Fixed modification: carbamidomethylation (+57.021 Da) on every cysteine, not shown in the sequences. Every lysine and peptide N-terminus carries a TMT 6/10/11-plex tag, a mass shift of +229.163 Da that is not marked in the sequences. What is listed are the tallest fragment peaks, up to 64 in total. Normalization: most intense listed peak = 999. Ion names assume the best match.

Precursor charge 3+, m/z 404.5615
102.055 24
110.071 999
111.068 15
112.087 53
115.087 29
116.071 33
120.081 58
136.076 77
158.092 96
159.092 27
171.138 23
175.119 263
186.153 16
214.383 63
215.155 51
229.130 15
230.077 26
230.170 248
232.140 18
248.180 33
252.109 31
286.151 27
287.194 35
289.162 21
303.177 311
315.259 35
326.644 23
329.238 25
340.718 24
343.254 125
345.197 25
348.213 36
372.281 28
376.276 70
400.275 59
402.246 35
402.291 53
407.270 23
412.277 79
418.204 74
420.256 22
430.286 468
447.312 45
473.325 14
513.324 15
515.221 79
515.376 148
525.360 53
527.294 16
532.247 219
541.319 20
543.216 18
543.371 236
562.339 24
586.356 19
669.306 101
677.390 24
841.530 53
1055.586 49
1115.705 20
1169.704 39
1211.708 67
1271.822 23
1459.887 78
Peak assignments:
- y1, 175.12
- y3, 303.18
- y4, 418.20
- y5, 532.25
- y6, 669.31
- b1, 343.25
- b2, 430.29
- b3, 543.37
- b4^2+, 340.72
- y1-NH3, 158.09
- y2-NH3, 229.13
- y3-NH3, 286.15
- y5-NH3, 515.22
- y6-NH3^2+, 326.64
- b2-H2O, 412.28
- b3-H2O, 525.36
- a1, 315.26
- a2, 402.29
- a3, 515.38
- internal ND, 230.08
- internal HN, 252.11
- immonium H, 110.07
- immonium R-NH3, 112.09
- cleaved tag, 230.17
Candidates:
1) LSLHNDGAR (prob. 99%)
Mods: only the fixed ones
Mass error: +0.5 ppm
Intensity explained: 73%
Cleavages seen: 7 of 8
Protein: Volume-regulated anion channel subunit LRRC8E (LRRC8E, Q6NSJ5)
Protein positions: 563-571
Protein's organism: Homo sapiens
Residues the ladder does not order: G7-A8

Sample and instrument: Biological source: Homo sapiens. Experimental condition: material: esophageal biopsy; multiplexed: Barrett's esophagus, paired adjacent normal and non-Barrett's control biopsies. Cleavage enzyme: trypsin. Data were collected on Q Exactive HF-X. Fragment m/z values are singly charged equivalents where a charge could be assigned, and as recorded otherwise.